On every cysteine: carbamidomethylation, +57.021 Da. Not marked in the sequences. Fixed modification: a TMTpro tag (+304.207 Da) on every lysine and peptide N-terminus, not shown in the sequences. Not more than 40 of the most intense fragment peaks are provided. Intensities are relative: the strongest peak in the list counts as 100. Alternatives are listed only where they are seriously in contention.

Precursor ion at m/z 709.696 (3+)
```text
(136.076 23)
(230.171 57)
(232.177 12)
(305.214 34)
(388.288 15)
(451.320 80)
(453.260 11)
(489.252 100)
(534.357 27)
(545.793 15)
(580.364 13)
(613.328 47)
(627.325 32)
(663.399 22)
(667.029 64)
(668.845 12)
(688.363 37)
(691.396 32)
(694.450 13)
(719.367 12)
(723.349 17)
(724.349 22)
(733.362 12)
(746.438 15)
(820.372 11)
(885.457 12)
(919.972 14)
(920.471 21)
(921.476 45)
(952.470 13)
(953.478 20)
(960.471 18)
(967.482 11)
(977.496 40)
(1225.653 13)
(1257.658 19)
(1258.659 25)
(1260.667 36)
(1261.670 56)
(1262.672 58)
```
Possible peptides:
1. TREGNDLYM[Oxidation]EM[Oxidation]K (confidence 90%)
Modified residues: oxidation on M9 and oxidation on M11 | Theoretical neutral mass: 2126.0633 Da | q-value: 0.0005 | From protein: ATP synthase subunit beta, chloroplastic (atpB, P19366) | Location: 206-217 | Organism: Arabidopsis thaliana | Order taken from the database: T1-D6, M9-M11
Peak identities:
ion	m/z
y1+	451.320
b6+	977.496
b6++	489.252
b7++	545.793
b8++	627.325
y2-CH4SO+	534.357
y3-CH4SO+	663.399
b6-NH3+	960.471
precursor-CH4SO+++	688.363
imm. Y	136.076
tag ion	305.214

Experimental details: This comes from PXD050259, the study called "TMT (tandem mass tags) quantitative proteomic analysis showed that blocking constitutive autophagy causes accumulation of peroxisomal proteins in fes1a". The sample comes from Arabidopsis thaliana. Sample details: material: seedlings; medium: MS solid medium. Digestion of the proteins employed trypsin. Data were collected with HCD fragmentation on Q Exactive HF.